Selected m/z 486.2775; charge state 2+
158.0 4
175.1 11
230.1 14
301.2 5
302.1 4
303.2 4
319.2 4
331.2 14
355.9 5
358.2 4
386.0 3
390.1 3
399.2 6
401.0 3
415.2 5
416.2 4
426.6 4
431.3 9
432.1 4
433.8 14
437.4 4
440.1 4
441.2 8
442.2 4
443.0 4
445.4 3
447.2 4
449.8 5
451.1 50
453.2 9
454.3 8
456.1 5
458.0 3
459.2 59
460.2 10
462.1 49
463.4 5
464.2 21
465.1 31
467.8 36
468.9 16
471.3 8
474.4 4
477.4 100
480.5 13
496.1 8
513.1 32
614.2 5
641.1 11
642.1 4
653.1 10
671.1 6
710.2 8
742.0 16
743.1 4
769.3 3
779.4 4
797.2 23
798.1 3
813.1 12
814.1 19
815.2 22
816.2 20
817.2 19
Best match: (+229.16)-TQPPGSR
P(correct): 99%
Modifications: a TMT 6/10/11-plex tag on the N-terminus | Molecular formula: C38[13C]4H71N12[15N]O13 | Theoretical neutral mass: 970.5399 Da | Error: +0.6 ppm | Intensity explained: 39% | Cleavages seen: 5 of 6 | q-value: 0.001 | Precursor neutral mass: 970.540 Da | Residues whose order the peaks leave open: none
Assignments:
- 158.0: y1-NH3
- 175.1: y1
- 319.2: y3
- 331.2: b1
- 431.3: a2
- 441.2: b2-H2O
- 459.2: b2
- 460.2: b2 13C
- 477.4: p-H2O^2
- 496.1: y5-NH3
- 513.1: y5
- 641.1: y6
- 642.1: y6 13C
- 653.1: b4
- 710.2: b5
- 779.4: b6-H2O
- 797.2: b6
- 798.1: b6 13C

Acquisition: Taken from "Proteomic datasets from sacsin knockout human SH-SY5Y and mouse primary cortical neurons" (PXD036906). Species sampled: Mus musculus. Digested with trypsin. For these spectra the fragmentation method was CID. Expect fragment mass errors of up to 0.5 m/z.